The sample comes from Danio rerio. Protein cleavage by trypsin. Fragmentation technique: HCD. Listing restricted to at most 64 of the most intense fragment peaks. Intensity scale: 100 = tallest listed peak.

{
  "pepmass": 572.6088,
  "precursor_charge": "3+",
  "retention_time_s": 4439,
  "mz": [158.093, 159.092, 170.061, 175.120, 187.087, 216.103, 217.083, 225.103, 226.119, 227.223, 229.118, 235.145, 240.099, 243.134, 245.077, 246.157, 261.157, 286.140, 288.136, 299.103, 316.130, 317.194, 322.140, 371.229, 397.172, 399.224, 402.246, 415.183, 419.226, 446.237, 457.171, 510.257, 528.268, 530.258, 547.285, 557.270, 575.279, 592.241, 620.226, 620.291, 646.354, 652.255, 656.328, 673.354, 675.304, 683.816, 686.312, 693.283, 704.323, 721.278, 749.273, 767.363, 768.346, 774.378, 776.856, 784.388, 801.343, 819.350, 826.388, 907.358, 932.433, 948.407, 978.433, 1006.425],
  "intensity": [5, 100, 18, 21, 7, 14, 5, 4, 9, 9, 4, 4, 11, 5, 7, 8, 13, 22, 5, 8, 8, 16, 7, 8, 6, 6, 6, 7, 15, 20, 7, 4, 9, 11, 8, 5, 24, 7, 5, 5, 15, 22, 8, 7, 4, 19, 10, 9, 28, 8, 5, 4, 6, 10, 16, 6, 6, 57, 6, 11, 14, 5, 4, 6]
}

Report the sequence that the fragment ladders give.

From precursor m/z 572.6088 and charge 3+, the neutral mass comes to 1714.805 Da.

y series | from C-terminus | start H2O + H+ (19.018):
y1 175.120: +156.102 = R
y2 246.157: +71.037 = A
y3 317.194: +71.037 = A
y4 446.237: +129.043 = E
y5 575.279: +129.042 = E
y6 704.323: +129.044 = E
y7 819.350: +115.027 = D
y8 932.433: +113.083 = L/I
Whole peptide (MH+) minus the last y ion: 783.38 = a gap (residues unknown)

With a proton (1.007) as the starting point, the b ladder from the N-terminus reads:
b? 286.140: +285.133 = possibly E + R, or V + W (order not shown)
b? 399.224: +113.084 = L/I
b? 528.268: +129.044 = E
b? 656.328: +128.060 = Q
b? 784.388: +128.060 = Q

Combined: <285.133>LEQQLDEEEAAR. These steps give only the mass of each gap. Any L could be I.

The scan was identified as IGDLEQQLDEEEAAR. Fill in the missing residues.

The gap of 285.133 is IGD, calculated 285.132.
Its calculated mass is 1714.801 Da, and the precursor gives 1714.805.

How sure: secure, 99%
Marked peaks:
158.09,y1-17
175.12,y1
246.16,y2
286.14,b3
317.19,y3
371.23,a4
399.22,b4
415.18,int. GDLE
446.24,y4
510.26,b5-18
528.27,b5
557.27,y5-18
575.28,y5
656.33,b6
686.31,y6-18
704.32,y6
767.36,b7-17
784.39,b7
801.34,y7-18
819.35,y7
932.43,y8